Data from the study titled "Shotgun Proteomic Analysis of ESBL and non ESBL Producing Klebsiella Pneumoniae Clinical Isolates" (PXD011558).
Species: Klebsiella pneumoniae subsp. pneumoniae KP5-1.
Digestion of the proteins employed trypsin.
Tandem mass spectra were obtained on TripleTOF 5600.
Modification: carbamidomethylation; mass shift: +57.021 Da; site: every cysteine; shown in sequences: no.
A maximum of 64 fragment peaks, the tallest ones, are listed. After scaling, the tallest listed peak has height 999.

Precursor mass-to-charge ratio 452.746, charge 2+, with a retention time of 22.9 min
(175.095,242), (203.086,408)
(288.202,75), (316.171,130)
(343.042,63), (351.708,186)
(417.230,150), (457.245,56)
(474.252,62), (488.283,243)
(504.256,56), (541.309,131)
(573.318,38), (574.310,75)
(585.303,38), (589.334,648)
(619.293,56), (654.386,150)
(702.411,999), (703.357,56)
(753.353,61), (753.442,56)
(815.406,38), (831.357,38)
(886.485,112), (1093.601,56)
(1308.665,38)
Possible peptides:
1) AMITAEIR	high
Chemical formula: C38H69N11O12S | Calculated mass: 903.4848 Da | Intensity explained: 72% | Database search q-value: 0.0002 | From protein: Large ribosomal subunit protein uL15 (rplO, A6TEV3) | Protein positions: 71-78 | Organism: Klebsiella pneumoniae | Precursor neutral mass: 903.477 Da | Residues the ladder does not order: A1-M2, A5-E6, I7-R8
Matched peaks: 175.095 a2; 203.086 b2; 288.202 y2; 316.171 b3; 351.708 y6 2+; 417.230 b4; 488.283 y4; 589.334 y5; 702.411 y6